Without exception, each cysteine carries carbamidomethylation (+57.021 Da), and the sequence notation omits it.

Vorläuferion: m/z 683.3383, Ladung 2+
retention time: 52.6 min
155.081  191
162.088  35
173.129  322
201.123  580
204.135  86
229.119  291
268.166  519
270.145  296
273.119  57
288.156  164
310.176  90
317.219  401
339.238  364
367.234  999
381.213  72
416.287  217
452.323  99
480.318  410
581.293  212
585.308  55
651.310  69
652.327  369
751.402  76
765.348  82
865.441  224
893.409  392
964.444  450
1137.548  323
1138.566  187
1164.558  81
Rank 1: VESGQNVAAEAYK
Conf.: secure, 99%
Modified residues: none; Calculated mass: 1364.6572 Da; Precursor error: +3.5 ppm; Share of listed intensity explained: 32%; Bond coverage: 7 of 12
Fragment assignments:
201.123 a2
229.119 b2
273.119 int(SGQ)
288.156 a3
310.176 y2
381.213 y3
581.293 y5
652.327 y6
751.402 y7
865.441 y8
1137.548 y11
Likely also present: SLSIAGANGSSASSR/2 at m/z 682.84, with y7 651.310, y8 765.348, y10 893.409, y11 964.444, y13 1164.558

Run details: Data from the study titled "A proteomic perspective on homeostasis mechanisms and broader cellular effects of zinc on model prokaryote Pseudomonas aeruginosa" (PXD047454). Organism: Pseudomonas aeruginosa PAO1. Conditions of this sample: material: cells; medium: M9 minimal medium; time: 16 h (mid-log phase). Digestion enzyme: trypsin. The data come from Q Exactive.